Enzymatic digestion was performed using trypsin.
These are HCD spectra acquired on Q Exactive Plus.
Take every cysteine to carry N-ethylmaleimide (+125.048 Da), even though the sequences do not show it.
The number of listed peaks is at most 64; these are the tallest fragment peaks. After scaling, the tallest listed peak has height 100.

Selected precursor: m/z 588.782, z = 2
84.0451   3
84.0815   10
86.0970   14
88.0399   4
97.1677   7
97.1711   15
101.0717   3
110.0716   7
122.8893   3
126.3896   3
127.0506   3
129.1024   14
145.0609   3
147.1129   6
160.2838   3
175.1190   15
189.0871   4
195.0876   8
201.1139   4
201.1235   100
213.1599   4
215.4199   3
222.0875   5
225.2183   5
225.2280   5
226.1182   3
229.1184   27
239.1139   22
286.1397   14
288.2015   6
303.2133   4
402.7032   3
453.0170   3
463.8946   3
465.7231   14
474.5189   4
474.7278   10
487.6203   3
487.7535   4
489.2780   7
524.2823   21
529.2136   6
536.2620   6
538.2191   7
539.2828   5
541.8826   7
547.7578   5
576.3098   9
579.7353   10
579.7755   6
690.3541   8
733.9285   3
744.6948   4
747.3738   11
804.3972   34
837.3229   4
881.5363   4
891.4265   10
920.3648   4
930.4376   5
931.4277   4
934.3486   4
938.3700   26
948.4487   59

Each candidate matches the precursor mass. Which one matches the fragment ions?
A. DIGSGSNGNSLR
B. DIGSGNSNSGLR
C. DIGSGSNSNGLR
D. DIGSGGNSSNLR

D
Per candidate, the matched b and y ions number 11 for A, 10 for B, 10 for C and 13 for D.

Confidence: 0.99
Identified fragments: immonium L/I (86.0970), a1 (88.0399), int GS-H2O (127.0506), int GS (145.0609), y1 (175.1190), a2 (201.1235), b2 (229.1184), b3 (286.1397), y2 (288.2015), y8²⁺ (402.7032), y10-H2O²⁺ (465.7231), y10²⁺ (474.7278), y4 (489.2780), y5 (576.3098), prec-H2O²⁺ (579.7755), y6 (690.3541), y7 (747.3738), y8 (804.3972), y9 (891.4265), y10-H2O (930.4376), y10-NH3 (931.4277), y10 (948.4487)